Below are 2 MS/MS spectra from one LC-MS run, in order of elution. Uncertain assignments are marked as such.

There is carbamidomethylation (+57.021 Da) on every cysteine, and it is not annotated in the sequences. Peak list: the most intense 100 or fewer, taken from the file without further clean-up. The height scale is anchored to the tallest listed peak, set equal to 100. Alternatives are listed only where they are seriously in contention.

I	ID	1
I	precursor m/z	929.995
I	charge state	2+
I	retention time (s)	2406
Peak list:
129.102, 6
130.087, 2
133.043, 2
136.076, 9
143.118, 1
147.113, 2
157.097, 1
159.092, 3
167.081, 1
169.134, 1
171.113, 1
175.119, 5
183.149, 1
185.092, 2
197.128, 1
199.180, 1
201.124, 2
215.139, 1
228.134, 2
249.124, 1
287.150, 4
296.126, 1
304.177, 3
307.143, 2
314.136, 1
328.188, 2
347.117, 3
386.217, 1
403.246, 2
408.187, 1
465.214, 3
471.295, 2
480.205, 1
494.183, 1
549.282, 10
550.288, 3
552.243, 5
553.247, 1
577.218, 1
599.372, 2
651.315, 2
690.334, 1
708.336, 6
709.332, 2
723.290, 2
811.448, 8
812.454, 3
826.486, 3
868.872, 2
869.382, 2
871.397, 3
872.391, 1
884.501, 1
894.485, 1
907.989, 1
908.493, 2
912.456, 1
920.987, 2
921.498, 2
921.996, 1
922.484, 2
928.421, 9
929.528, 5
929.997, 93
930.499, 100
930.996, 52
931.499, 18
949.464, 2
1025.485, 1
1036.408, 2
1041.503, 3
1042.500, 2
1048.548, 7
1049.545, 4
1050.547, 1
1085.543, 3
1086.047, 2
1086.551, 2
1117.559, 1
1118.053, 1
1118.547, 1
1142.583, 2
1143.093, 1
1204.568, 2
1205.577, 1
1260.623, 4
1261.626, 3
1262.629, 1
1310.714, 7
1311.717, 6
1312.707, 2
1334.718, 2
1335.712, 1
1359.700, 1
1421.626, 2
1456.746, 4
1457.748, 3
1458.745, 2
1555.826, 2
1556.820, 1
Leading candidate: FRVPVPDVSVVDLTCR (0.99)
Matched intensity: 72% | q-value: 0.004
Interpreted peaks: y1 +R = 175.12 | y4 +LTC = 549.28 | y8 = 949.46 | y9 +V = 1048.55 | y11 +PD = 1260.62 | y12 +V = 1359.70 | y13 +P = 1456.75 | y14 +V = 1555.83 | b2 +FR = 304.18 | b3 +V = 403.25 | b5 +PV = 599.37 | b7 +PD = 811.45 | b12 = 1310.71 | b2-NH3 = 287.15 | b3-NH3 = 386.22 | precursor-H2O++ = 920.99 | precursor-NH3++ = 921.50 | precursor++ = 930.00 | int VDL = 328.19 | immonium C(cam) = 133.04 | y4 M+1 = 550.29 | b7 M+1 = 812.45 | precursor-NH3++ M+1 = 922.00 | precursor++ M+1 = 930.50 | precursor++ M+2 = 931.00 | precursor++ M+3 = 931.50 | y9 M+1 = 1049.55 | y9 M+2 = 1050.55 | y11 M+1 = 1261.63 | y11 M+2 = 1262.63 | b12 M+1 = 1311.72 | y13 M+1 = 1457.75 | y13 M+2 = 1458.75 | y14 M+1 = 1556.82

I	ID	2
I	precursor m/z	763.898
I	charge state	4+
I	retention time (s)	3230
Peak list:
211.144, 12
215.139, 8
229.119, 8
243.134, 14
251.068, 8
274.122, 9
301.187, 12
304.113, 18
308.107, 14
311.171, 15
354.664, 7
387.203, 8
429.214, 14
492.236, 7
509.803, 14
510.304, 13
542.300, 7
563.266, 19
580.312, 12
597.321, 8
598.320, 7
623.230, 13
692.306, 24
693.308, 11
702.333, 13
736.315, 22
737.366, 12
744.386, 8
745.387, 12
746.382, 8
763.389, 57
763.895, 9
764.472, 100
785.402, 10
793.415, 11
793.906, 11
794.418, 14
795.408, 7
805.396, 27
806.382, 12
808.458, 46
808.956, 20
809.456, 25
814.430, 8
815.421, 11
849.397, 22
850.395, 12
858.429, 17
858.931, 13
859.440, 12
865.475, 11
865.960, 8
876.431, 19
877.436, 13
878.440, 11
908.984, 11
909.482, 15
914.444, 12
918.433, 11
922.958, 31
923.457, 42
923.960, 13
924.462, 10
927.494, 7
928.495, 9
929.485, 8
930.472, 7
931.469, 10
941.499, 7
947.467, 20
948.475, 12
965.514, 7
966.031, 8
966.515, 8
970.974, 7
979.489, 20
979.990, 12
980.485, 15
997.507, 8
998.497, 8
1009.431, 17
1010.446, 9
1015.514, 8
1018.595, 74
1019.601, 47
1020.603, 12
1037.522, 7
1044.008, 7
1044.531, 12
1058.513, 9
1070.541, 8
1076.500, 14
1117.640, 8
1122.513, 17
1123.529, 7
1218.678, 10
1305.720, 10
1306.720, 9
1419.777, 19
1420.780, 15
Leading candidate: FCPM[+15.9949]AIICIISNPVNSTVPIASEVFKK picked at isotope +1 (0.60); alternatively FCPM[+15.9949]AIICIISN[+0.9840]PVNSTVPIASEVFKK (0.30)
Interpreted peaks (best match): y7 = 808.46 | y9 +PI = 1018.60 | y9++ = 509.80 | y10 +V = 1117.64 | y12 +ST = 1305.72 | y13 +N = 1419.78 | y16++ +NPV = 865.48 | y17++ +S = 908.98 | b2 +FC = 308.11 | b5 +PM[+15.9949]A = 623.23 | b6 +I = 736.32 | b7 +I = 849.40 | b8 +C = 1009.43 | b9 +I = 1122.51 | b7-CH4SO = 785.40 | b9-CH4SO = 1058.51 | int NPV = 311.17 | int IIC = 387.20 | int PM[+15.9949]AI = 429.21 | int PM[+15.9949]AII = 542.30 | int PIASEV = 597.32 | int PVNSTV = 598.32 | int PM[+15.9949]AIIC = 702.33 | y9++ M+1 = 510.30 | y7 M+1 = 809.46 | b7 M+1 = 850.40 | y17++ M+1 = 909.48 | y9 M+1 = 1019.60 | y9 M+2 = 1020.60 | y12 M+1 = 1306.72 | y13 M+1 = 1420.78

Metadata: Source species: Pocillopora acuta. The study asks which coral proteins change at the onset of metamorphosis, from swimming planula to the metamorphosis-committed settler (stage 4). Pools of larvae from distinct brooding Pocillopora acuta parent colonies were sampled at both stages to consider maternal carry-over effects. Digestion was done with trypsin. Mass spectrometer Q Exactive HF, fragmentation HCD.